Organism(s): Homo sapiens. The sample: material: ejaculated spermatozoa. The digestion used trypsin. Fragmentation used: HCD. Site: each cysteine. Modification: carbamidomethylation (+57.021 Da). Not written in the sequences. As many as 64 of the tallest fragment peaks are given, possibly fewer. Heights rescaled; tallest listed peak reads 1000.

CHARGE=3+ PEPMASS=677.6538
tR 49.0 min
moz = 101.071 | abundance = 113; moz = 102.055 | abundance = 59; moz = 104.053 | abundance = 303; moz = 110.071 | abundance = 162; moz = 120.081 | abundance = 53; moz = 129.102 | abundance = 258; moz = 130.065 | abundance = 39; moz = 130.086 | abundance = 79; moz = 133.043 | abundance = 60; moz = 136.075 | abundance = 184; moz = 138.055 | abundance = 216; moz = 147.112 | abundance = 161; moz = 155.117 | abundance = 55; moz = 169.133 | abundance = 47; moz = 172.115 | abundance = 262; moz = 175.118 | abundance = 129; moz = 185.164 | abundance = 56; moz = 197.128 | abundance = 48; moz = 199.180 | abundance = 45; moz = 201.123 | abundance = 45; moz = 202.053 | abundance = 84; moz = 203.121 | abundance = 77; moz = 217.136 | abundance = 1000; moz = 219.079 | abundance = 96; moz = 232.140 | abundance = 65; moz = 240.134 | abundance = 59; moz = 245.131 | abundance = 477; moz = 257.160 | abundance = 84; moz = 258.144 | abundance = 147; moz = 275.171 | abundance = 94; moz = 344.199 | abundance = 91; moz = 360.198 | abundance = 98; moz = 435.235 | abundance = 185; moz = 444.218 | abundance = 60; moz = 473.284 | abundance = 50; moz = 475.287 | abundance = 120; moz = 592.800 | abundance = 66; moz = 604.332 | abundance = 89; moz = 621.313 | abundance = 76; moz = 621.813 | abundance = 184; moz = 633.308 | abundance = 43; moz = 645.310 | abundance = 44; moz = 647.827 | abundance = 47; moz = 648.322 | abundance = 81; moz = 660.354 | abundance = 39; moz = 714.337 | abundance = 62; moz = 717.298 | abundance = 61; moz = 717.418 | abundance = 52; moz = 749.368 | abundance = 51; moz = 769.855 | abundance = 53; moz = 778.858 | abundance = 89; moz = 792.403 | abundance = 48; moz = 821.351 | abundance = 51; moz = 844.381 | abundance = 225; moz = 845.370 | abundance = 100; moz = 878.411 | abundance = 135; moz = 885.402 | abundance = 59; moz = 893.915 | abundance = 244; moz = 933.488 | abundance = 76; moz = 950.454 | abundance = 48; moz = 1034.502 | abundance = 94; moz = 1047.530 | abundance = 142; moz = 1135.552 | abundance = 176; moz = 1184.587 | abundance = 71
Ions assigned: [(147.112, "y1 +K"), (275.171, "y2 +Q"), (475.287, "y4 +SL"), (604.332, "y5 +E"), (717.418, "y6 +I"), (933.488, "y8 +SE"), (1047.530, "y9 +N"), (1184.587, "y10 +H"), (592.800, "y10++"), (714.337, "y12++ +DQ"), (778.858, "y13++ +E"), (844.381, "y14++ +M"), (893.915, "y15++ +V"), (950.454, "y16++ +L"), (245.131, "b2 +ML"), (344.199, "b3 +V"), (129.102, "y1-H2O"), (130.086, "y1-NH3"), (257.160, "y2-H2O"), (258.144, "y2-NH3"), (647.827, "y11-H2O++"), (769.855, "y13-H2O++"), (885.402, "y15-NH3++"), (217.136, "a2"), (201.123, "int. SL"), (101.071, "Q immonium"), (102.055, "E immonium"), (104.053, "M immonium"), (110.071, "H immonium")]
Top candidate: MLVMEDQHNSEIESLQK
Confidence in the match: firm, 99%
Modified residues: none; Chemical formula: C84H139N23O31S2; Theoretical neutral mass: 2029.9449 Da; Error: -2.6 ppm; Protein: Coiled-coil domain-containing protein 150 (CCDC150, Q8NCX0); Residues: 743-759; Protein's organism: Homo sapiens; Observed mass: 2029.940 Da